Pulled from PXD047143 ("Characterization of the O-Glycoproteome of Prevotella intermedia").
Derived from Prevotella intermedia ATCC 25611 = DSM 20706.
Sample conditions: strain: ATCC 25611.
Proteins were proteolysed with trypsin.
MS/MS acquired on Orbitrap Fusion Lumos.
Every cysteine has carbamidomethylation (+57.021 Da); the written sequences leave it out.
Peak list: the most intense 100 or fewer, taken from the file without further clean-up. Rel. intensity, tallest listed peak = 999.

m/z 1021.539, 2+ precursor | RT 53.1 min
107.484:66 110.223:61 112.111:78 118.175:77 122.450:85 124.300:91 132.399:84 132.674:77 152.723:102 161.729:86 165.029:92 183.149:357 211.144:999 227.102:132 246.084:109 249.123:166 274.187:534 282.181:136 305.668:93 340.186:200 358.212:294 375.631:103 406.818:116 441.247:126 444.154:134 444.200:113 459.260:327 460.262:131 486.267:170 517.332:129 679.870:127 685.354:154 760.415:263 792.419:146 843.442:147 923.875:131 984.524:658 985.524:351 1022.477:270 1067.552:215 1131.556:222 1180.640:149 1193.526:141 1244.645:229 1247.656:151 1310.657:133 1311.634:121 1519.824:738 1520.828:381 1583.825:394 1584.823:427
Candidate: [Delta:H(2)C(2)]-LAFTPEIIM[Oxidation]PSWKPDVR
Est. probability: 85%
Lower-ranked matches: none of these - 15%
Monoisotopic mass: 2041.0707 Da
Share of listed intensity explained: 71%
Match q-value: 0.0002
Neutral mass: 2041.063 Da
Residues the ladder does not order: L1-A2, P5-E6, P10-K13, P14-D15, V16-R17
Explained peaks: a_1 = 112.111; a_2 = 183.149; b_2 = 211.144; int(PE) = 227.102; int(FT) = 249.123; y_2 = 274.187; int(PEI) = 340.186; b_3 = 358.212; b_4-H2O = 441.247; b_4 = 459.260; b_4 M+1 = 460.262; y_4 = 486.267; b_6 = 685.354; y_13-CH4SO++ = 760.415; y_13++ = 792.419; y_8 = 984.524; y_8 M+1 = 985.524; y_9 = 1131.556; y_10-CH4SO = 1180.640; y_10 = 1244.645; y_13-CH4SO = 1519.824; y_13-CH4SO M+1 = 1520.828; y_13 = 1583.825; y_13 M+1 = 1584.823